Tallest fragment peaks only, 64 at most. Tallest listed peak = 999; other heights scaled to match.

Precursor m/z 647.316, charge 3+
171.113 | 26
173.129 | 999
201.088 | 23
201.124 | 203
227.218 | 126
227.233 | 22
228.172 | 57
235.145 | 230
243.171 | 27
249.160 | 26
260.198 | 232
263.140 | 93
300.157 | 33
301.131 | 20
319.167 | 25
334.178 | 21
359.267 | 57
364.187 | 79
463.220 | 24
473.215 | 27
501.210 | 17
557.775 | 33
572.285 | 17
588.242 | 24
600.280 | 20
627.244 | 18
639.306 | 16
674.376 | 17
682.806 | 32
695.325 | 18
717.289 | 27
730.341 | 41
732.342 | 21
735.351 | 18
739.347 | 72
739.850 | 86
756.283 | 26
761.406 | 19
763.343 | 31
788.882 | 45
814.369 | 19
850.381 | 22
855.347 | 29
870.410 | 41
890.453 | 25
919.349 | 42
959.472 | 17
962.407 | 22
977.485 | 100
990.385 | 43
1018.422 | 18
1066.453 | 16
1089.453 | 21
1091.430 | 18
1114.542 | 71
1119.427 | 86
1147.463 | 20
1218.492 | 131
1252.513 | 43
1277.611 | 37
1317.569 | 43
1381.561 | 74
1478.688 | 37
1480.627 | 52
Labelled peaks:
260.198,y2
359.267,y3
674.376,y6
761.406,y7
890.453,y8
977.485,y9
1114.542,y10
557.775,y10(2+)
1277.611,y11
639.306,y11(2+)
739.347,y13(2+)
788.882,y14(2+)
870.410,y15(2+)
201.124,b2
364.187,b3
243.171,y2-17
959.472,y9-18
730.341,y13-18(2+)
173.129,a2
171.113,int(VA)
201.088,int(AE)
228.172,int(VK)
235.145,int(YV-28)
263.140,int(YV)
300.157,int(VAE)
301.131,int(YH)
334.178,int(YVA)
463.220,int(YVAE)
501.210,int(AEYH)
739.850,y13(2+)+i
Candidate: SLYVAEYHSESGEEVKL [99%]
Modified residues: none
Chemical formula: C86H130N20O31
Theoretical neutral mass: 1938.9211 Da
Matched intensity: 69%
From protein: Probable ATP-dependent RNA helicase DDX6 (ddx6, A0AC58HUN9)
Neutral mass: 1938.926 Da

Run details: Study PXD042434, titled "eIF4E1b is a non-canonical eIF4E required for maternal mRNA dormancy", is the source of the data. Origin (species): Danio rerio. Protein digestion was performed with trypsin. The peptide ions were fragmented by HCD.